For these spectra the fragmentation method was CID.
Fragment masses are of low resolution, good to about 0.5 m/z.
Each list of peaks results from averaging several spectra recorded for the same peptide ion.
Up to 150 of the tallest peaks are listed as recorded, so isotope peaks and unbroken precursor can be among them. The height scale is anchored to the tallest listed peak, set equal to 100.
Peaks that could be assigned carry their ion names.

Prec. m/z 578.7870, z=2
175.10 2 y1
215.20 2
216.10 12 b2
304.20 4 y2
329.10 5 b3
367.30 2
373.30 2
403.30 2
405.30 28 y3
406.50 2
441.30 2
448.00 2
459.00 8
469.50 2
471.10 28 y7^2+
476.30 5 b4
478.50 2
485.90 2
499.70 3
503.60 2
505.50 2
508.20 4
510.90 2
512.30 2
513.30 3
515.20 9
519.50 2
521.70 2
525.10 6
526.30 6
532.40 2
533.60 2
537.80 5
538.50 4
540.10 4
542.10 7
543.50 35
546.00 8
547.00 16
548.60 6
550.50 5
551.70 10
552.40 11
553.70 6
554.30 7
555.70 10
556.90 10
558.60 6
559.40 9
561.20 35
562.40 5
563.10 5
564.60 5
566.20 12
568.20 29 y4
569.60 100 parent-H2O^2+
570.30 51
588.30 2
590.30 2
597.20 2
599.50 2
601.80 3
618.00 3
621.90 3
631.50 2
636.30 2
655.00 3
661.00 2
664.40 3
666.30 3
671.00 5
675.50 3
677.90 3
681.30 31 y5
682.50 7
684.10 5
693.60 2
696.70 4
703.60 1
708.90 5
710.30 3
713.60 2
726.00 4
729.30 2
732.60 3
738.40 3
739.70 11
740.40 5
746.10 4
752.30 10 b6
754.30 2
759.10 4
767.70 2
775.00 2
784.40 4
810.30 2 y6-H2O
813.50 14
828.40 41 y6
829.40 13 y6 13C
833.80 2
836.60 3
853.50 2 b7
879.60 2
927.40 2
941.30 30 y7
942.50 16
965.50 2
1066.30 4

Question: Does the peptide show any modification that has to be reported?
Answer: Yep: oxidation on M4.

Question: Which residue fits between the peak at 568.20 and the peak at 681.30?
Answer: The gap comes to 113.10. The residue that fits is leucine or isoleucine (L/I), residue mass 113.08.

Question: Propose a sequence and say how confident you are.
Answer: TNIM[Oxidation]LYTER (secure, 99%)

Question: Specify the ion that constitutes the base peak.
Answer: m/z 569.60 is parent-H2O^2+: the whole peptide after loss of water.

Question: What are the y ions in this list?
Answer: y1, y2, y3, y4, y5, y6 and y7.

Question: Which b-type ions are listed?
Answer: b2, b3, b4, b6 and b7.